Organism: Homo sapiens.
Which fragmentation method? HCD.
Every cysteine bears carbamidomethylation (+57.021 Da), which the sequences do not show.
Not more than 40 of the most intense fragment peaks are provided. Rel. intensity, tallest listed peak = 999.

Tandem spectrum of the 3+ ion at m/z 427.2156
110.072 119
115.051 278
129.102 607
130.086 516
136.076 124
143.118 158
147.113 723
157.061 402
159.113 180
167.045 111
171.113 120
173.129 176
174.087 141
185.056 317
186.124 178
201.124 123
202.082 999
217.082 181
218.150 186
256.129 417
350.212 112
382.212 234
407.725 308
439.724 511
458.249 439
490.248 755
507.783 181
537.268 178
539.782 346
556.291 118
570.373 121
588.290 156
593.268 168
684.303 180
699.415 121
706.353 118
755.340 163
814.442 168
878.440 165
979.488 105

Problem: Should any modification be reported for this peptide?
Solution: Yes, this peptide has oxidation on M7.

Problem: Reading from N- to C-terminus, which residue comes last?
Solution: Lysine (K)

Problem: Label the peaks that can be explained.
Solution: 202.082 is b2, 490.248 is y8²⁺, 147.113 is y1, 129.102 is y1-H2O, 130.086 is y1-NH3, 439.724 is y7²⁺, 458.249 is y8-CH4SO²⁺, 539.782 is y9²⁺, 185.056 is b2-NH3, 407.725 is y7-CH4SO²⁺, 382.212 is y6²⁺, 218.150 is y2, 217.082 is int. TD, 507.783 is y9-CH4SO²⁺, 814.442 is y7-CH4SO, 878.440 is y7, 588.290 is y10-NH3²⁺, 174.087 is a2, 201.124 is y2-NH3, 699.415 is y6-CH4SO, 570.373 is y5-CH4SO, 350.212 is y6-CH4SO²⁺, 979.488 is y8

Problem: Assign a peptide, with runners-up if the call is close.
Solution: SNVTDEM[Oxidation]RIAK
Assignment confidence: 99%
Runners-up: n/a

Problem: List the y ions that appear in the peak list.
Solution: y1, y2, y6, y7, y8 and y9.

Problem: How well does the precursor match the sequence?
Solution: Calc. m/z 427.2152, error +0.9 ppm.

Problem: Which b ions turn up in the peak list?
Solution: b2.

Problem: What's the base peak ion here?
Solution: Peak at m/z 202.082, assigned b2: the first 2 residues (SN), charge 1+.